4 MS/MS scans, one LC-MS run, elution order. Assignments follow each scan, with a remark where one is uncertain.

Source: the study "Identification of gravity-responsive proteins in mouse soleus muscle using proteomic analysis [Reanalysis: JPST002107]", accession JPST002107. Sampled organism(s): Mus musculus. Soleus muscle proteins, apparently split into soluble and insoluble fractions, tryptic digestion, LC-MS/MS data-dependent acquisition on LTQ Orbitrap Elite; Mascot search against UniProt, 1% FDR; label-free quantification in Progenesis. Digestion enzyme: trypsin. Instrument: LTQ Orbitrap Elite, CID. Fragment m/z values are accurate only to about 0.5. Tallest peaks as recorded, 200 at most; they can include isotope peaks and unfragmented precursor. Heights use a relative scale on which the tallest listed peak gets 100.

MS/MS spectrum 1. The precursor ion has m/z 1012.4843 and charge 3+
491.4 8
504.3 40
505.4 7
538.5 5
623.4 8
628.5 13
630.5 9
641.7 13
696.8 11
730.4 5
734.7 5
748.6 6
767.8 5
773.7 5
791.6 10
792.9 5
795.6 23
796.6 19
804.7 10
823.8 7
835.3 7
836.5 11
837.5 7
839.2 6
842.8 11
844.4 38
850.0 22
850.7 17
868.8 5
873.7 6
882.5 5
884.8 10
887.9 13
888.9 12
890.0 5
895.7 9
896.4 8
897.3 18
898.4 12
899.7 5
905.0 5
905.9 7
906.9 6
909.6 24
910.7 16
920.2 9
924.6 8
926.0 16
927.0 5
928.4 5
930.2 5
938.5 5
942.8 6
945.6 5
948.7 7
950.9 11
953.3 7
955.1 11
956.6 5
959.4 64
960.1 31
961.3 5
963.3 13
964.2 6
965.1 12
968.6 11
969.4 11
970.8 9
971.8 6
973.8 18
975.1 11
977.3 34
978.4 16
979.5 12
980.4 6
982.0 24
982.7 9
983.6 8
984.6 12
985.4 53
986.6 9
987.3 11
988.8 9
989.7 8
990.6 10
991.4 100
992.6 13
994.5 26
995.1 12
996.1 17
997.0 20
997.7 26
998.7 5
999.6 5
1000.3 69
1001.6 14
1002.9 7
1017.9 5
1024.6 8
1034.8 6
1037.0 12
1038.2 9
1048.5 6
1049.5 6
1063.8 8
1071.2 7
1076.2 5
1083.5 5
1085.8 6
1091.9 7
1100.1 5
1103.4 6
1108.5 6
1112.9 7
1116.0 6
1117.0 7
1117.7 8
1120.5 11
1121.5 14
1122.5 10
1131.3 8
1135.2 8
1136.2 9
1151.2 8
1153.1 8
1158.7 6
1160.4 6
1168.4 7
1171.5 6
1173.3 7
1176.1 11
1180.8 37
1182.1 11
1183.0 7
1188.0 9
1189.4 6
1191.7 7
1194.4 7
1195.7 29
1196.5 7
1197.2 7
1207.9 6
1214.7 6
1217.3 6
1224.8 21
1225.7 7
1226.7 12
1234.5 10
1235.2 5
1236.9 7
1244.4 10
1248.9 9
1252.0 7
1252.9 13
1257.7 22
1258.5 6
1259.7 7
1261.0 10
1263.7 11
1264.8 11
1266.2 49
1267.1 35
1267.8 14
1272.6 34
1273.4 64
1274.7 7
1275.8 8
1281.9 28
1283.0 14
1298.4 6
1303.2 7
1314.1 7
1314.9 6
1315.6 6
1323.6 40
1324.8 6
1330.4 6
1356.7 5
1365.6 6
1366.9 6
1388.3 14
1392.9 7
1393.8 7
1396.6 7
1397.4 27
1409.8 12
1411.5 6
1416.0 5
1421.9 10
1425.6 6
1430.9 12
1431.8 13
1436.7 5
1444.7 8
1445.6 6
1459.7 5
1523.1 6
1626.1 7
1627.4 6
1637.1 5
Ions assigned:
504.3 → y4
795.6 → y7
909.6 → y8
1024.6 → y9
1281.9 → y12
1409.8 → y13
1272.6 → y23^2+
1323.6 → y24^2+
491.4 → b4
895.7 → b8
1224.8 → b11
1266.2 → b23^2+
641.7 → y5 or y12^2+
1180.8 → y11 or y21^2+
505.4 → y4 iso1
910.7 → y8 iso1
1225.7 → b11 iso1
1283.0 → y12 iso1
Assignment: NKM(ox)TPSGYTLDQC(cam)IQTGVDNPGHPFIK picked at isotope +1
Probability correct: 0.90
Elemental formula: C131H204N36O43S2
From protein: Creatine kinase S-type, mitochondrial (Ckmt2, Q6P8J7)
Position in protein: 78-104
Order not shown by the fragments: N1-M3, P5-Y8, T9-D11, Q12-I14, T16-V18, P21-H23, P24-K27

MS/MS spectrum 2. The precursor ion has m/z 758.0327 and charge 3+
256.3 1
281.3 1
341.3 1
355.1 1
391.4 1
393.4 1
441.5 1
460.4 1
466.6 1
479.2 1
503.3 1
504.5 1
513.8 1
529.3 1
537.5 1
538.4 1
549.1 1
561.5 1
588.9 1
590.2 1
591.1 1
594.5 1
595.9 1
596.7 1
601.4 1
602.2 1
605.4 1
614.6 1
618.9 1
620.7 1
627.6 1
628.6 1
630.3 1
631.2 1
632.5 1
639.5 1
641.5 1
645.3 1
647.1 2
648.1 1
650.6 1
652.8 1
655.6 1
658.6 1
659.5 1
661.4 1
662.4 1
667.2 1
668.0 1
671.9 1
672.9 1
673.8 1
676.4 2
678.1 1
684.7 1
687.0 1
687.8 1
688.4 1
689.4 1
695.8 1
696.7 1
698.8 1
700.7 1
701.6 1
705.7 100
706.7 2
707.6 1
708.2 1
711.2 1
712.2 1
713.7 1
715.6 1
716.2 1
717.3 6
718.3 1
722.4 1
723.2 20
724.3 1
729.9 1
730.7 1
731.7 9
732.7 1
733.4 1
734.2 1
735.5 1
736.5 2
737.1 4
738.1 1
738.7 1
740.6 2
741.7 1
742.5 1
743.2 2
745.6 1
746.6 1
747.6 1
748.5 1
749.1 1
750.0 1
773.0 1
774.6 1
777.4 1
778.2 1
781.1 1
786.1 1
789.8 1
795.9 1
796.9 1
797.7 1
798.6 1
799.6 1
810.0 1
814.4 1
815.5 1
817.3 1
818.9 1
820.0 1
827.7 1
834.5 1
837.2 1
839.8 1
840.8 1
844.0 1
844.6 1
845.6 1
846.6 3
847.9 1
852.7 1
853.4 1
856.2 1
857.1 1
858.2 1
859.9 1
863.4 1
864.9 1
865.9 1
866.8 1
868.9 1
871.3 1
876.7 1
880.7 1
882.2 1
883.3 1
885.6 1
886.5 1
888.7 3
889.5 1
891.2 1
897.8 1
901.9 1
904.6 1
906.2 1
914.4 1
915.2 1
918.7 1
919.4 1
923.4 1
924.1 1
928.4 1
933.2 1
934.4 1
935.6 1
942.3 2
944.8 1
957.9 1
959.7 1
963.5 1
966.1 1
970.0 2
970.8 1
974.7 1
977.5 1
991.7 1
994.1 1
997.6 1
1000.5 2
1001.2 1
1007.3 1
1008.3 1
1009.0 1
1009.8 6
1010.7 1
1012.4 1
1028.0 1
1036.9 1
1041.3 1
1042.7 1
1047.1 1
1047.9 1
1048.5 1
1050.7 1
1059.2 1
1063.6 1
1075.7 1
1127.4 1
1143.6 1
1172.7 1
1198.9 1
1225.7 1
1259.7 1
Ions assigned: no ion series assigned
Assignment: unknown

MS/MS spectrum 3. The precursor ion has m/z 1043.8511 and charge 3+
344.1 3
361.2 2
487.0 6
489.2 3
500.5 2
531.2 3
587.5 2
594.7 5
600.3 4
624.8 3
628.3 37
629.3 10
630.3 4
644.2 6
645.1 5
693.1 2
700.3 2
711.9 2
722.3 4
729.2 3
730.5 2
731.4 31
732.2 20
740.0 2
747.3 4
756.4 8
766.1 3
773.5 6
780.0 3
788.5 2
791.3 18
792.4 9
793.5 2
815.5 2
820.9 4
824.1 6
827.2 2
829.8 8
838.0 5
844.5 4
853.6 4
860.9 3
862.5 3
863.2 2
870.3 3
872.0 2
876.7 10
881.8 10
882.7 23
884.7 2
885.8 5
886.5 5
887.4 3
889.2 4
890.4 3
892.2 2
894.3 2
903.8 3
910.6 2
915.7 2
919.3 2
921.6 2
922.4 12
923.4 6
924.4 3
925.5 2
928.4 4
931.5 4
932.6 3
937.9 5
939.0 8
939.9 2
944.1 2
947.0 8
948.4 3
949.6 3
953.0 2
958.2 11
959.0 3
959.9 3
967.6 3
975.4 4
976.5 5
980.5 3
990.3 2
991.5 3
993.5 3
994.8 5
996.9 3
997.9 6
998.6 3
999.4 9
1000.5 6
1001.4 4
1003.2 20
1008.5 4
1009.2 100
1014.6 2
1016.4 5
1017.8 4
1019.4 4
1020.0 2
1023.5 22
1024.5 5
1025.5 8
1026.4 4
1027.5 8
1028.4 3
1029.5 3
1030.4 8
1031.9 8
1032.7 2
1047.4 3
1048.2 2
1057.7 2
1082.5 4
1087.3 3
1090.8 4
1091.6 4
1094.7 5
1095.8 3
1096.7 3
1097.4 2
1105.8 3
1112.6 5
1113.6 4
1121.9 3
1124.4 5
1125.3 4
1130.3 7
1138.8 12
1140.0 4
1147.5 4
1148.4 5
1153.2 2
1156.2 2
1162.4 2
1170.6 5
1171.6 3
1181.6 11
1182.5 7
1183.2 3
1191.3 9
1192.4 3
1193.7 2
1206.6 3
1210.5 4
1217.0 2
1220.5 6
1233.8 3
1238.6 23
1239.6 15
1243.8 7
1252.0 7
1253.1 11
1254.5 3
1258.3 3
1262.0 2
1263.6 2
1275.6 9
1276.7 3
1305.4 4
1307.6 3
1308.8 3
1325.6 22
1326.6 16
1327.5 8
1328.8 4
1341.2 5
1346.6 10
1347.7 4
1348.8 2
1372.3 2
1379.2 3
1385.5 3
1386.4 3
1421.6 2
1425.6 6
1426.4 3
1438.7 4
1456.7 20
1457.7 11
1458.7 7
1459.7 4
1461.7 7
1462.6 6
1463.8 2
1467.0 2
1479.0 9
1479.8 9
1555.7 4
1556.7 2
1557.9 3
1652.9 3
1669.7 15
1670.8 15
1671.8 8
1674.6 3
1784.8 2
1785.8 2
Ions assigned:
531.2 → y5
628.3 → y6
791.3 → y7
922.4 → y8
1023.5 → y9
1181.6 → y11
1238.6 → y12
1325.6 → y13
1438.7 → y14
1016.4 → b8
1003.2 → b18^2+
756.4 → b6-NH3
999.4 → b8-NH3
1275.6 → b10-NH3
1346.6 → b11-NH3
629.3 → y6 iso1
792.4 → y7 iso1
923.4 → y8 iso1
1024.5 → y9 iso1
1182.5 → y11 iso1
1239.6 → y12 iso1
1276.7 → b10-NH3 iso1
1326.6 → y13 iso1
1347.7 → b11-NH3 iso1
Assignment: C(cam)DIDIRKDLYANNVLSGGTTMYPGIADR picked at isotope +1
Probability correct: 0.90
Elemental formula: C133H214N38O45S2
Order not shown by the fragments: C1-D8, L9-V14, G24-R28

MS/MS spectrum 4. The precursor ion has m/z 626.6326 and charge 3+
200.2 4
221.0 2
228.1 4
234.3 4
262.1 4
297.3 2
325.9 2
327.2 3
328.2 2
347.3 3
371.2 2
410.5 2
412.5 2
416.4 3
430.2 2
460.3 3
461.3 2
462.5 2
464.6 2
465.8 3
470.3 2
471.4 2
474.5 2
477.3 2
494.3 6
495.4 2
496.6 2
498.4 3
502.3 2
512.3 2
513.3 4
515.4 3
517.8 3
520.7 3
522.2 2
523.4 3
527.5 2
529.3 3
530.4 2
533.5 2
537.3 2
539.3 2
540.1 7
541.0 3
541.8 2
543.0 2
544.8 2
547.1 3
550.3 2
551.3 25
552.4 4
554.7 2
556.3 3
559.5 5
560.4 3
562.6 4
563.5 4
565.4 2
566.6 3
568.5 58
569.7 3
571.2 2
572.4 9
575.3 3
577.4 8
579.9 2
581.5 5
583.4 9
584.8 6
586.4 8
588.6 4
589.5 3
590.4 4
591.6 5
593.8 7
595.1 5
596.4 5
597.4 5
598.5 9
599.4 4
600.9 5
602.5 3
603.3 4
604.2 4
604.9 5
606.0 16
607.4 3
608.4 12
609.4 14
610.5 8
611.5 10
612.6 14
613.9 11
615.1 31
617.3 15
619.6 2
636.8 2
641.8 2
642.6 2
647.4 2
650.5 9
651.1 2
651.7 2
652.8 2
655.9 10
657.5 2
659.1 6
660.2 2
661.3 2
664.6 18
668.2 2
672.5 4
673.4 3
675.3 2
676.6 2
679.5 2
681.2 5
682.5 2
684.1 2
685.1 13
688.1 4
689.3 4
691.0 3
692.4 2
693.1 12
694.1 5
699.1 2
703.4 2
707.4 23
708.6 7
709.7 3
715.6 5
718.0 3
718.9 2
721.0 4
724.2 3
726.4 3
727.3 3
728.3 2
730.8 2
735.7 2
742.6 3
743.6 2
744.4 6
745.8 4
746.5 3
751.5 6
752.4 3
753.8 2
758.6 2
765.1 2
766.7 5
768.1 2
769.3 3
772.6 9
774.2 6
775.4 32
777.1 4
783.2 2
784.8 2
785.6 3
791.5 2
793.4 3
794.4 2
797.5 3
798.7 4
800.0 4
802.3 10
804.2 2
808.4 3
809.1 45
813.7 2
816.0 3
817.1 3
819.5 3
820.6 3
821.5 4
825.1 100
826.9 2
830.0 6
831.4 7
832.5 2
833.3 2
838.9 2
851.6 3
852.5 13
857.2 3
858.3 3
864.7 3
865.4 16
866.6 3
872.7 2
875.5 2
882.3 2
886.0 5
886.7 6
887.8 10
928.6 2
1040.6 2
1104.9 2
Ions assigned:
347.3 → y3
494.3 → y4
551.3 → y5
650.5 → y6
707.4 → y7
612.6 → y11^2+
809.1 → y14^2+
262.1 → b2
615.1 → b10^2+
664.6 → b11^2+
693.1 → b12^2+
802.3 → b14^2+
852.5 → b15^2+
685.1 → y12-H2O^2+
577.4 → b9-H2O^2+
606.0 → b10-H2O^2+
495.4 → y4 iso1
552.4 → y5 iso1
708.6 → y7 iso1
Assignment: NFDDYMK(cam)SLGVGFATR
Probability correct: 0.55
Other candidates: NFDDYM(cam)KSLGVGFATR (prob. 0.20)
Localization is not certain.